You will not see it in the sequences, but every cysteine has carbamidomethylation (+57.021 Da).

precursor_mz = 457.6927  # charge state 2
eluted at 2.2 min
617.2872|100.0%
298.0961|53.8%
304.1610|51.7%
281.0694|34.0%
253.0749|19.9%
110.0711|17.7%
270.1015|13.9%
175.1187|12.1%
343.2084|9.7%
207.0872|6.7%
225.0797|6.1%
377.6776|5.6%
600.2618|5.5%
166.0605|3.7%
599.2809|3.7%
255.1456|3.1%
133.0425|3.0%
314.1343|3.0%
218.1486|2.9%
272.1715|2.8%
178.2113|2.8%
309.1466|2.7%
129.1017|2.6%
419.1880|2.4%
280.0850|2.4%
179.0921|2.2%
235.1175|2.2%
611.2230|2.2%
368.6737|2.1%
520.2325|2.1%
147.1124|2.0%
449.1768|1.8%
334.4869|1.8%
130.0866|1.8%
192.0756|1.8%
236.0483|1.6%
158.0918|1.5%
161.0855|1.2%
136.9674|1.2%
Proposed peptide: CHPTDER [very strong]
Mods: only the fixed ones
Elemental formula: C35H55N13O14S
Calculated mass: 913.3712 Da
Mass error: -0.4 ppm
Intensity explained: 73%
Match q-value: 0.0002
Neutral mass: 913.371 Da
Order taken from the database: none
Peak assignments:
110.0711  H immonium
133.0425  a1
158.0918  y1-17
175.1187  y1
235.1175  int HP
270.1015  a2
280.0850  b2-18
298.0961  b2
304.1610  y2
309.1466  y5^2
314.1343  int PTD
368.6737  y6-18^2
377.6776  y6^2
419.1880  y3
449.1768  parent-17^2
520.2325  y4
599.2809  y5-18
600.2618  y5-17
611.2230  b5
617.2872  y5

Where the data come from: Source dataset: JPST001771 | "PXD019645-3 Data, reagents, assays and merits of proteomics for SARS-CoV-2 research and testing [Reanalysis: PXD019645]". Experimental condition: material: cells. Enzymatic digestion was performed using trypsin. Spectra from Orbitrap Fusion Lumos.